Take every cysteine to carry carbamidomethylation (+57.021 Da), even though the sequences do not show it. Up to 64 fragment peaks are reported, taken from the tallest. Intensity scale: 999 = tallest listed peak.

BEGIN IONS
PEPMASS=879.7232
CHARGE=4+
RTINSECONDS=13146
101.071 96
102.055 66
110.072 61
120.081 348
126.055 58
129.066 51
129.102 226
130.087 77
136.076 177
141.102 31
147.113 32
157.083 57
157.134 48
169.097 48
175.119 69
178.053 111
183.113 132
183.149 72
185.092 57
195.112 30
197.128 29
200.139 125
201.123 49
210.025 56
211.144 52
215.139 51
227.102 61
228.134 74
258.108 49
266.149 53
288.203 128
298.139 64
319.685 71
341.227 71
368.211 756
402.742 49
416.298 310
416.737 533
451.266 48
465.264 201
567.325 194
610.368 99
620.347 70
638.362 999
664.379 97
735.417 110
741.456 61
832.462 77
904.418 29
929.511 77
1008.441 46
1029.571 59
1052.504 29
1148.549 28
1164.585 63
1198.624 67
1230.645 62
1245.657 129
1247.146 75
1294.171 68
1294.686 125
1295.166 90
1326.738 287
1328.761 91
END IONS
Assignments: 147.11 = y1, 416.30 = y3, 741.46 = y6, 1029.57 = y9, 1326.74 = y12, 1245.66 = y22++, 1294.17 = y23++, 341.23 = b3, 567.33 = b5, 638.36 = b6, 319.69 = b6++, 735.42 = b7, 368.21 = b7++, 832.46 = b8, 416.74 = b8++, 929.51 = b9, 465.26 = b9++, 129.10 = y1-H2O, 130.09 = y1-NH3, 200.14 = y3-NH3++, 620.35 = b6-H2O, 157.13 = a2, 610.37 = a6, 141.10 = int AP-CO, 169.10 = int AP, 183.11 = int SL-H2O, 183.15 = int LP-CO, 185.09 = int PS, 195.11 = int PP, 201.12 = int SL, 211.14 = int LP, 227.10 = int PE, 228.13 = int LN, 258.11 = int QE, 266.15 = int APP, 298.14 = int PEA, 101.07 = Imm-Q, 102.06 = Imm-E, 120.08 = Imm-F
Peptide call: ALRPEAPPPPPPAFSFQEFLPSLNSSPLDIRK
Confidence: 0.90
Calculated monoisotopic mass: 3514.8613 Da
Error: +0.7 ppm
Backbone bonds with an ion: 12 of 31
Protein match: GEM-interacting protein (GMIP, Q9P107)
Measured neutral mass: 3514.864 Da
Residues whose order the peaks leave open: A1-R3, P4-E5, P11-L20, P21-L23, N24-S26, P27-D29, I30-R31

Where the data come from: This one is from Homo sapiens. Conditions of this sample: material: peripheral blood mononuclear cells; treatment: inflammatory stimulation; extract: cytoplasmic protein fraction; method: Q Exactive, shotgun LC-MS/MS. The proteins underwent trypsin digestion. Spectra were acquired by HCD fragmentation.